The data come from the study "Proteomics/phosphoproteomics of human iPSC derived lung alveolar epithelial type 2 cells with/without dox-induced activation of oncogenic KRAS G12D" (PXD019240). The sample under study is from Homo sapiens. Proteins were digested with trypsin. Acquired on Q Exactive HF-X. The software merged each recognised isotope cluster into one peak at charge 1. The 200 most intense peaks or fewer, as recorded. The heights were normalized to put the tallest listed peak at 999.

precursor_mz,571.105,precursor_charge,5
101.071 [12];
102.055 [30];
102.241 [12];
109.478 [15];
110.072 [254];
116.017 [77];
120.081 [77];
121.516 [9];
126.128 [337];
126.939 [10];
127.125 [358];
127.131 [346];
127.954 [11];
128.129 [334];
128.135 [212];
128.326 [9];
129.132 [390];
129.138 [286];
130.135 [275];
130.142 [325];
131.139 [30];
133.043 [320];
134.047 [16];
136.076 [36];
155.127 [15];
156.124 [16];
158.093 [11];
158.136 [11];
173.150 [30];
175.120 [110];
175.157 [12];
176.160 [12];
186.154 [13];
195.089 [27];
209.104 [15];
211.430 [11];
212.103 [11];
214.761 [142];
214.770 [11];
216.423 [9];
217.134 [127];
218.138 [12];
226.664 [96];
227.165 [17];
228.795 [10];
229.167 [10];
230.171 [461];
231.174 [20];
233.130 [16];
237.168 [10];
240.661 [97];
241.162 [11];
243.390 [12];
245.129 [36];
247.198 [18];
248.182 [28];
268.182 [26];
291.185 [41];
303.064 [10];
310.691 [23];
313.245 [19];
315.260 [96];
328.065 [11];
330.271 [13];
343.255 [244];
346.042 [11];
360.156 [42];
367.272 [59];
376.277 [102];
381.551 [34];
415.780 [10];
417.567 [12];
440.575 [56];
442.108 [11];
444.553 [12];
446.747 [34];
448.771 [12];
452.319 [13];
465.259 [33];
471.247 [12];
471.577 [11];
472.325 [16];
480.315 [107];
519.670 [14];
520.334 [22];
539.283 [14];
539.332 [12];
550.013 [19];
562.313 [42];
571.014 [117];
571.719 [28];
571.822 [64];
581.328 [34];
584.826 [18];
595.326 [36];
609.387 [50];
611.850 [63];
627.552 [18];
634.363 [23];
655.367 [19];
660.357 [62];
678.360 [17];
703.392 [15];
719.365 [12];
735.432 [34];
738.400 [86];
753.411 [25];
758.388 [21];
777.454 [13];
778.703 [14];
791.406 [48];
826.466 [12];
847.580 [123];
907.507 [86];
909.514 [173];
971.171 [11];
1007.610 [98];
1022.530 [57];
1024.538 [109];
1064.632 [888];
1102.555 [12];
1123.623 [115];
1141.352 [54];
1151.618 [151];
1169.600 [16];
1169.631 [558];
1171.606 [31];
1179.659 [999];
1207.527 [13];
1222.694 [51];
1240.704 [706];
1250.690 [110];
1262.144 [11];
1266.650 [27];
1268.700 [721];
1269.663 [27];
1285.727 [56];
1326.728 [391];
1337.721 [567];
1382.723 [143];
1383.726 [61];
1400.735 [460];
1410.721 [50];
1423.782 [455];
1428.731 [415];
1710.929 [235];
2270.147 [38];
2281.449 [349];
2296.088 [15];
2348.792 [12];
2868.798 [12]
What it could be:
#1 [TMT6plex]-IHTGDRPYVC[Carbamidomethyl]PFDGC[Carbamidomethyl]NK[TMT6plex]K[TMT6plex], 0.99
Formula: C117[13C]12H202N31[15N]3O34S2; Backbone bonds with an ion: 15 of 17; Protein: Transcriptional repressor protein YY1 (YY1, P25490); Location: 376-393; Measured neutral mass: 2850.489 Da
Explained peaks:
110.072 Imm-H
120.081 Imm-F
126.128 reporter ion
127.125 reporter ion
127.131 reporter ion
128.129 reporter ion
128.135 reporter ion
129.132 reporter ion
129.138 reporter ion
130.135 reporter ion
130.142 reporter ion
131.139 reporter ion
133.043 Imm-C(cam)
134.047 Imm-C(cam) isotope
136.076 Imm-Y
217.134 internal PF-CO
218.138 internal PF-CO isotope
230.171 whole tag
231.174 whole tag isotope
240.661 b2++
241.162 b2++ isotope
245.129 internal PF
291.185 b3++
310.691 b4-H2O++
315.260 a1
343.255 b1
360.156 internal PFD
367.272 y2++
376.277 y1
415.780 y3-NH3++
446.747 b6-NH3++
452.319 a2
480.315 b2
581.328 y6-H2O++
703.392 y8-H2O++
753.411 b5
791.406 y16+++
847.580 y3
909.514 b6
1007.610 y4
1064.632 y5
1151.618 b8-H2O
1169.631 b8
1179.659 y6
1240.704 a9
1250.690 b9-H2O
1268.700 b9
1326.728 y7
1400.735 a10
1410.721 b10-H2O
1423.782 y8
1428.731 b10